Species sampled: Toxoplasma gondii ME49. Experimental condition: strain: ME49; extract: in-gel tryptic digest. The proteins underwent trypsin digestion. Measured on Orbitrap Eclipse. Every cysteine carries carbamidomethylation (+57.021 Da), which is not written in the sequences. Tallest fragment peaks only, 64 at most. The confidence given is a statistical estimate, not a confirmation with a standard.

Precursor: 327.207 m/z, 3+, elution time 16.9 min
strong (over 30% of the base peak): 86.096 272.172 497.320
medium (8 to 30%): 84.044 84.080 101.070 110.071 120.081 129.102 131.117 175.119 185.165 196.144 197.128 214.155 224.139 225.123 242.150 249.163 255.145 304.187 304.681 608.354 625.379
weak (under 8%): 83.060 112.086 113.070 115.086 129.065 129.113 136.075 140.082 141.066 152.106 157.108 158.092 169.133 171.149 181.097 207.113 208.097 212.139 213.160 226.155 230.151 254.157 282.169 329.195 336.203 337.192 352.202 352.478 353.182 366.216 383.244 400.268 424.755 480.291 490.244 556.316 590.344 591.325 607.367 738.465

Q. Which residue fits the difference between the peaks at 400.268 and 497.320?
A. A residue mass of 97.053, that of proline (P), matches the observed gap of 97.052.

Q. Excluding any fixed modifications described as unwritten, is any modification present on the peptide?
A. Negative.

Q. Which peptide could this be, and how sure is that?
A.
1) VKPASPKPR (0.98)

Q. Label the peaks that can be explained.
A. 175.119 = y1 +R, 272.172 = y2 +P, 400.268 = y3 +K, 497.320 = y4 +P, 249.163 = y4^2, 242.150 = b5^2, 157.108 = y1-H2O, 158.092 = y1-NH3, 255.145 = y2-NH3, 383.244 = y3-NH3, 480.291 = y4-NH3, 353.182 = PASP internal, 84.080 = immonium K-NH3, 112.086 = immonium R-NH3, 129.113 = immonium R

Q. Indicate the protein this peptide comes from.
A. PH domain-containing protein (TGME49_202120, S8GEJ5), residues 840 to 848.

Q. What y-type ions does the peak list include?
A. y1, y2, y3 and y4.